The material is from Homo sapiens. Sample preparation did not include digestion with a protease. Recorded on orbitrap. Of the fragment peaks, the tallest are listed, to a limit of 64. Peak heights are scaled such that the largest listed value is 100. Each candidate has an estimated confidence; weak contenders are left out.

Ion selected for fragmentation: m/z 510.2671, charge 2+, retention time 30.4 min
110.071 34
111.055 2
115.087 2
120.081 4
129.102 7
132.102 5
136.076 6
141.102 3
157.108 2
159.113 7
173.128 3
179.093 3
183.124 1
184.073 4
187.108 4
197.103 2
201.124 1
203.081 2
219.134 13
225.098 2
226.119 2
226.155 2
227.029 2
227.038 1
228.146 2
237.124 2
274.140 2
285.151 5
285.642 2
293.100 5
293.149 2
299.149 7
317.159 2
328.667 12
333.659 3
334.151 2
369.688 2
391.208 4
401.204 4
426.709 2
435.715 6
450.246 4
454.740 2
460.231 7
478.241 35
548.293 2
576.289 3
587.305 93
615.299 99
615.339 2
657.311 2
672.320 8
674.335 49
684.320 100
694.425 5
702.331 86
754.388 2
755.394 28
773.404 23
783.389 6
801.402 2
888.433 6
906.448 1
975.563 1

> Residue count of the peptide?
Residue count: 9.

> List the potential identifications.
  RAYSHSVSL, 0.99

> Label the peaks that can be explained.
110.071 -> H immonium; 132.102 -> y1; 136.076 -> Y immonium; 159.113 -> int(SV-CO); 187.108 -> int(SV); 197.103 -> int(SH-CO); 201.124 -> y2-H2O; 219.134 -> y2; 225.098 -> int(SH); 228.146 -> b2; 274.140 -> int(SVS); 299.149 -> b5-H2O 2+; 391.208 -> b3; 401.204 -> b7 2+; 435.715 -> b8-H2O 2+; 450.246 -> a4; 460.231 -> b4-H2O; 478.241 -> b4; 587.305 -> a5; 615.299 -> b5; 674.335 -> a6; 684.320 -> b6-H2O; 702.331 -> b6; 773.404 -> a7; 783.389 -> b7-H2O; 801.402 -> b7; 888.433 -> b8